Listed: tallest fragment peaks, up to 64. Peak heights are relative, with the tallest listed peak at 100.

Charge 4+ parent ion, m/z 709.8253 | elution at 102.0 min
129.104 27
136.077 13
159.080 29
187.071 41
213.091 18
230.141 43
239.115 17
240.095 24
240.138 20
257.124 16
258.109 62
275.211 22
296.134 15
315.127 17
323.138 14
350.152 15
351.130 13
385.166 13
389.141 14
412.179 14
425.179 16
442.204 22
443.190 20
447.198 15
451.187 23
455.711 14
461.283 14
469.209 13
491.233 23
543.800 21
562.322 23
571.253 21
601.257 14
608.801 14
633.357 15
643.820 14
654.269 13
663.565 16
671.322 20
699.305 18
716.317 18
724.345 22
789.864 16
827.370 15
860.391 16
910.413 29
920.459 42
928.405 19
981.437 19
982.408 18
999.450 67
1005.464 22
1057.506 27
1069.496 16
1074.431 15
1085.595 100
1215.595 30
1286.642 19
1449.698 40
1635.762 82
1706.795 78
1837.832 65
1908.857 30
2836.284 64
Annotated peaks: 129.10 = y1-18; 136.08 = Y immonium; 187.07 = b2; 239.12 = int TH; 240.10 = b3-18; 257.12 = int QQ; 258.11 = b3; 275.21 = y2; 296.13 = int GTH; 315.13 = b4; 425.18 = b5-18; 442.20 = int GQQQ; 443.19 = b5; 562.32 = y5; 571.25 = b6; 633.36 = y6; 643.82 = y13^2; 699.31 = b7; 789.86 = y15^2; 827.37 = b8; 860.39 = y25^3; 910.41 = b9-18; 920.46 = y9; 928.41 = b9; 981.44 = b10-18; 982.41 = b10-17; 999.45 = b10; 1005.46 = y20^2; 1069.50 = y21^2; 1215.60 = y12; 1286.64 = y13; 1449.70 = y14; 1635.76 = y16; 1706.80 = y17; 1837.83 = y18; 1908.86 = y19; 2836.28 = p
Putative IDs:
- DAAGQQQQTAMAGEYAGTHGTEATGEKK	almost certain
Mods: none
Elemental formula: C115H182N36O46S
Calculated monoisotopic mass: 2835.2730 Da
Matched intensity: 66%
Bond coverage: 19 of 27
Measured neutral mass: 2835.272 Da
Stretches of unproven order: D1-A2, G17-H19, G20-E22, T24-E26

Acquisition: Experimental condition: organism: Hordeum vulgare; strain: Golden Promise; material: embryo; extract: phosphopeptide enrichment (HAMMOC, titania). Digestion of the proteins employed trypsin. Instrument used: TripleTOF 5600.